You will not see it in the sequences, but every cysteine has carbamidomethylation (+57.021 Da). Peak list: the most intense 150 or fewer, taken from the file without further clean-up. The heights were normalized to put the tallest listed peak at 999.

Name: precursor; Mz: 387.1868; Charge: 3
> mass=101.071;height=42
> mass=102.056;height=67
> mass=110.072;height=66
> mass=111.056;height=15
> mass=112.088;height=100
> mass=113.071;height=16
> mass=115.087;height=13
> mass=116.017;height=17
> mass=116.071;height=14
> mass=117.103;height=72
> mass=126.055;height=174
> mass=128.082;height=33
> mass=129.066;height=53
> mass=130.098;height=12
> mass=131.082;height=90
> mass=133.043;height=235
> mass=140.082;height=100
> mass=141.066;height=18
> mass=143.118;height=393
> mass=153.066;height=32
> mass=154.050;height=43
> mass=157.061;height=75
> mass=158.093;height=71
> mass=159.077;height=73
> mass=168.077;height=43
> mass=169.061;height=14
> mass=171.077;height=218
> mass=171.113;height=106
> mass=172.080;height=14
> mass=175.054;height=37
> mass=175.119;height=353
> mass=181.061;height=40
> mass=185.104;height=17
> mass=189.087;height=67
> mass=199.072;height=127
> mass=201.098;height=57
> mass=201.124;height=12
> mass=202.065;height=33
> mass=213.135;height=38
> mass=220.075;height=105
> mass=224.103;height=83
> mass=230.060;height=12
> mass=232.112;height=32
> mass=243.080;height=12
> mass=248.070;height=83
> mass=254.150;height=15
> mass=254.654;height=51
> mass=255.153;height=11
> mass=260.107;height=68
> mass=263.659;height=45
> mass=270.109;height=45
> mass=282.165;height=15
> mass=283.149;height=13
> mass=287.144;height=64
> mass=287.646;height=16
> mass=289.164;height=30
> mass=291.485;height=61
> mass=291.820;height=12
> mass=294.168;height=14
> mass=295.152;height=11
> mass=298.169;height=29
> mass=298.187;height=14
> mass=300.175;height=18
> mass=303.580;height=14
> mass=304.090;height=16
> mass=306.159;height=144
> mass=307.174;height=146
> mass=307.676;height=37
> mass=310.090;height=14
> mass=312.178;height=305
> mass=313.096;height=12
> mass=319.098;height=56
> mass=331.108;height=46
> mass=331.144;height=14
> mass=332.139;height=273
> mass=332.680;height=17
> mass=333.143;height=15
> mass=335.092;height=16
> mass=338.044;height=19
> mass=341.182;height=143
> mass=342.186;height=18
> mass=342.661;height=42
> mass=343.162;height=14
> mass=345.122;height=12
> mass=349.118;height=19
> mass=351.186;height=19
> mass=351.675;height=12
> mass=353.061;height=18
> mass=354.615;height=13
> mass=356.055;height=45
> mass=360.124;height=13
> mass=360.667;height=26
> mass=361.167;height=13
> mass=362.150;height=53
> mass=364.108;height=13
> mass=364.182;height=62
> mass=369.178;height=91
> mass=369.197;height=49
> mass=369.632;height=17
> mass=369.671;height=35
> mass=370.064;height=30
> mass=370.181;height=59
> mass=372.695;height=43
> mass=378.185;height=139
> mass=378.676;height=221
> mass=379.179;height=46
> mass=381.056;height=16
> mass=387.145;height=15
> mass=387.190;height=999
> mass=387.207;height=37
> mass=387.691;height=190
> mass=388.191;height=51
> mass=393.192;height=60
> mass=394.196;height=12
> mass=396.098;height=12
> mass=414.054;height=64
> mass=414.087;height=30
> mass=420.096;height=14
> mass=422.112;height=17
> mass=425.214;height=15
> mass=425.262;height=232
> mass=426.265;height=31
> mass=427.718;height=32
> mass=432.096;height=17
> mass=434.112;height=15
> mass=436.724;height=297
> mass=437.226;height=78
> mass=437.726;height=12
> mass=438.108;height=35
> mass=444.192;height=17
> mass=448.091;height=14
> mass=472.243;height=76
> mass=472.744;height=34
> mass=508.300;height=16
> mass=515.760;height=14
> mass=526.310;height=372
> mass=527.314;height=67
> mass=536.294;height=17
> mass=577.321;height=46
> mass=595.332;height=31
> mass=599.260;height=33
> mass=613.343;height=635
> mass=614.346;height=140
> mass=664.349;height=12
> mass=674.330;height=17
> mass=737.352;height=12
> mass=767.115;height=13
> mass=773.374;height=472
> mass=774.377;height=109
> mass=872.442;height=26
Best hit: ESAVCSTIHR, probability 0.90
Modifications: only the fixed ones
Calculated monoisotopic mass: 1158.5452 Da
Intensity explained: 66%
Bonds covered: 9 of 9
Protein match: Zinc finger protein 518B (ZNF518B, Q9C0D4)
Location: 850-859
Protein's organism: Homo sapiens
Annotated peaks:
ion	m/z
y1 +R	175.119
y2 +H	312.178
y3 +I	425.262
y3^2	213.135
y4 +T	526.310
y4^2	263.659
y5 +S	613.343
y5^2	307.174
y6 +C	773.374
y7 +V	872.442
y7^2	436.724
y7^3	291.485
y8^2 +A	472.243
y9^2 +S	515.760
y1-NH3	158.093
y2-H2O	294.168
y2-NH3	295.152
y4-H2O	508.300
y4-H2O^2	254.654
y5-H2O	595.332
y5-H2O^2	298.169
y6-H2O^2	378.185
y6-NH3^2	378.676
y7-H2O^2	427.718
b2-H2O	199.072
b3-H2O	270.109
b4-H2O	369.178
a1	102.056
a2	189.087
parent^3	387.190
internal-SA-CO	131.082
internal-SA-H2O	141.066
internal-AV-CO	143.118
internal-SA	159.077
internal-AV	171.113
internal-CS-CO	220.075
internal-CS-H2O	230.060
internal-VC-CO	232.112
internal-CS	248.070
internal-VC	260.107
internal-CST-H2O	331.108
internal-AVC	331.144
internal-CST	349.118
imm. H	110.072
imm. R-NH3	112.088
imm. C(cam)	133.043
y4-H2O^2 iso1	255.153
y7^3 iso1	291.820
y5^2 iso1	307.676
y6-NH3^2 iso1	379.179
y3 iso1	426.265
y7^2 iso1	437.226
y7^2 iso2	437.726
y8^2 iso1	472.744
y4 iso1	527.314
y5 iso1	614.346
y6 iso1	774.377

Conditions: Derived from Homo sapiens. Conditions of this sample: strain: U2OS; material: cells; method: Q Exactive HF; fraction: F2. The protease here was trypsin. Precursors were fragmented using HCD.